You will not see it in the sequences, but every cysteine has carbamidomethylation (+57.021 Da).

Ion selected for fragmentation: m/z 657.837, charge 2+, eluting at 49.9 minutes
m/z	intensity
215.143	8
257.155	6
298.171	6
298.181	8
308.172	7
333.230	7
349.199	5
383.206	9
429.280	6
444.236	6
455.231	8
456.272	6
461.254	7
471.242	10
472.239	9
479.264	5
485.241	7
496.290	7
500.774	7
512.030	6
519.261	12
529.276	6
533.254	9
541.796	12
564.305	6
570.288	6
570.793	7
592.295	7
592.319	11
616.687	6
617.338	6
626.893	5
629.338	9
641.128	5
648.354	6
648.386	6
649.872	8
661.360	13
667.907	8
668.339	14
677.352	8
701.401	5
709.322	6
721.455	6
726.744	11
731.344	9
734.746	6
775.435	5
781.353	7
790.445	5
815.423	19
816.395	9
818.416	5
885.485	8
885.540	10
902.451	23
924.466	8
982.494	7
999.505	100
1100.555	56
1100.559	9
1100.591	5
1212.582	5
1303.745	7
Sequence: LTTPSFGDLNHL
Match probability: 0.99
Mods: none
Calculated mass: 1313.6616 Da
Intensity explained: 41%
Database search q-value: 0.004
Residues the ladder does not order: L1-T2, G7-D8, N10-H11
Ion assignments:
215.143  b2+
298.171  b3-H2O+
383.206  y3+
479.264  y4-NH3+
496.290  y4+
592.295  b11++
629.338  b6-H2O+
668.339  y6+
815.423  y7+
902.451  y8+
999.505  y9+
1100.555  y10+

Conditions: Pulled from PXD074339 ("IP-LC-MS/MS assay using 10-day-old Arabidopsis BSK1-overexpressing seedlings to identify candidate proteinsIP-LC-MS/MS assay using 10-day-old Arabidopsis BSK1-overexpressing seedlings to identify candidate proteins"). Derived from Arabidopsis thaliana. The protease here was trypsin. Spectra from timsTOF Pro, fragmentation method CID.